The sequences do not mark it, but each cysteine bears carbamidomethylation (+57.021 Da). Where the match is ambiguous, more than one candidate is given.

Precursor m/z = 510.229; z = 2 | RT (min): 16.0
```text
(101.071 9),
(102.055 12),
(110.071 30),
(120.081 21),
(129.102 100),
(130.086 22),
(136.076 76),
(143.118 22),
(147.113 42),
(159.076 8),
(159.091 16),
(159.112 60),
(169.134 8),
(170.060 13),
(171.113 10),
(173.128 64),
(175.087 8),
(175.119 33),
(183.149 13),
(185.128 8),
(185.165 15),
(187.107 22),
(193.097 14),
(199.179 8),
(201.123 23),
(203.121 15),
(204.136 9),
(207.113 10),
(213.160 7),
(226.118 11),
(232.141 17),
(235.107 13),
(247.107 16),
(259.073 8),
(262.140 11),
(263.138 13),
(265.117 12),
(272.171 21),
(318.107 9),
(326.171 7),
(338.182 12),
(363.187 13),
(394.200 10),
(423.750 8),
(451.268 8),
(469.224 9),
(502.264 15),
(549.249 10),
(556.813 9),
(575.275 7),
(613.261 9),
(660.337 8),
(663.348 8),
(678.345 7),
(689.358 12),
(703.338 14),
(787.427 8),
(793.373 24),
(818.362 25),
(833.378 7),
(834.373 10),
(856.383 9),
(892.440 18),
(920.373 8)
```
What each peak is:
120.081 imm(F)
129.102 y1-H2O
130.086 y1-NH3
136.076 imm(Y)
147.113 y1
159.112 a2
187.107 b2
204.136 y2
226.118 b3-H2O
613.261 y5
856.383 y8-CH4SO
920.373 y8
Potential peptides:
1. VSGYFDM(+15.99)GK [0.99]
Mods: oxidation on M7 | Formula: C45H66N10O15S | Intensity explained: 35% | Backbone bonds with an ion: 5 of 8 | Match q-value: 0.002

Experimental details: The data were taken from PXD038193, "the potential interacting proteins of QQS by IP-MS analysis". Sampled organism(s): Arabidopsis thaliana. The sample: material: anthers; time: flower stage 12-15; genotype: QQS overexpression (35S:QQS-GFP); extract: anti-GFP immunoprecipitation. For digestion, trypsin was used. Instrument: LTQ; fragmentation: HCD.